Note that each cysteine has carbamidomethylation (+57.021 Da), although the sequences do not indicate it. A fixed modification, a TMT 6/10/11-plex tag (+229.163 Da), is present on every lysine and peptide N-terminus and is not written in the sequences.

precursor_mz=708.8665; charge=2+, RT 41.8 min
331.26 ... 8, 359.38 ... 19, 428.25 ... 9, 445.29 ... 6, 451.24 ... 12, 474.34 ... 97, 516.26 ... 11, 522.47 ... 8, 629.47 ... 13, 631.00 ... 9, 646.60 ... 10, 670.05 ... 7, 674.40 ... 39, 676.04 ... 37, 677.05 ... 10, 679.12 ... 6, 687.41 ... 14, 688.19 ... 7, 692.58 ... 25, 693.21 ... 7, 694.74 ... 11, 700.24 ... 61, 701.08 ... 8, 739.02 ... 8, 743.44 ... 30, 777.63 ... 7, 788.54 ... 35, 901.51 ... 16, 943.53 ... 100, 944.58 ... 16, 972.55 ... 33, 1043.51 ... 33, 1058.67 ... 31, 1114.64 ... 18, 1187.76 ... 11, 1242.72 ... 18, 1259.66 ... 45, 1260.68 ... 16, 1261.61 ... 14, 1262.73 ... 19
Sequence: EDAENLAAAQR, 0.99
Mods: only the fixed ones; Formula: C55[13C]4H98N17[15N]O22; Error: -1.6 ppm; Bonds covered: 9 of 10; Precursor neutral mass: 1415.718 Da; Order not fixed by the main ion series: A3-E4
Fragment assignments:
y9+ 943.53
b2+ 474.34
p-H2O++ 700.24
b4+ 674.40
b5+ 788.54
b7+ 972.55
b8+ 1043.51
y10+ 1058.67
y7+ 743.44
b1+ 359.38
b9+ 1114.64
b10+ 1242.72
y9+ M+1 944.58
b6+ 901.51
y6+ 629.47
y5+ 516.26
a1+ 331.26
y4+ 445.29

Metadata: Source organism: Homo sapiens. The protease here was trypsin. Spectra were acquired by CID fragmentation; the instrument was Orbitrap Fusion Lumos. Fragment tolerance: 0.5 m/z.